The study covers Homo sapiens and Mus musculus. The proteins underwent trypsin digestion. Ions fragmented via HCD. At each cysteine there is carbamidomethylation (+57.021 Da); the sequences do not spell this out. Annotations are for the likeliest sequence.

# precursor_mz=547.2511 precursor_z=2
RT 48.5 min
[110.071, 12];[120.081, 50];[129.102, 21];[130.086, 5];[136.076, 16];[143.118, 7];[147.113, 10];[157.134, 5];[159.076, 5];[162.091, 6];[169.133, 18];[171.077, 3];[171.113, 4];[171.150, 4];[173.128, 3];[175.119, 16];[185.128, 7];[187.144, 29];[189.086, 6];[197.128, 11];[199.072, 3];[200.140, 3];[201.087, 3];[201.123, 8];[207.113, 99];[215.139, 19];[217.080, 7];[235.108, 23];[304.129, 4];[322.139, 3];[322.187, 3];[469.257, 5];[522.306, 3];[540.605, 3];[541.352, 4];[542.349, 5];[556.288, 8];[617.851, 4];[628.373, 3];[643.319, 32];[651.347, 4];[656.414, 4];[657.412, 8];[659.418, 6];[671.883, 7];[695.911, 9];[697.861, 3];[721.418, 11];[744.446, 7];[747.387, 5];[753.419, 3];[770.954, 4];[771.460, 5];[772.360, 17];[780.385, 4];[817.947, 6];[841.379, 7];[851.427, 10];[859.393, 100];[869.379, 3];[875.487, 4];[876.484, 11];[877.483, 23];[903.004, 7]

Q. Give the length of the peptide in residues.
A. 9 amino acid residues.

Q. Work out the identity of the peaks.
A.
120.081,F immonium
175.119,y(1)
189.086,int. SE-CO
199.072,int. SE-H2O
207.113,a(2)
217.080,int. SE
235.108,b(2)
304.129,b(3)-H2O
322.139,b(3)
322.187,y(2)
469.257,y(3)
556.288,y(4)
643.319,y(5)
772.360,y(6)
841.379,y(7)-H2O
859.393,y(7)

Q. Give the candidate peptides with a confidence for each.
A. SFSESSFFR
Estimated probability: 99%

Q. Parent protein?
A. Synapsin-2 (SYN2, Q92777, Homo sapiens), residues 548 to 556; number of other genes with the same peptide: 1.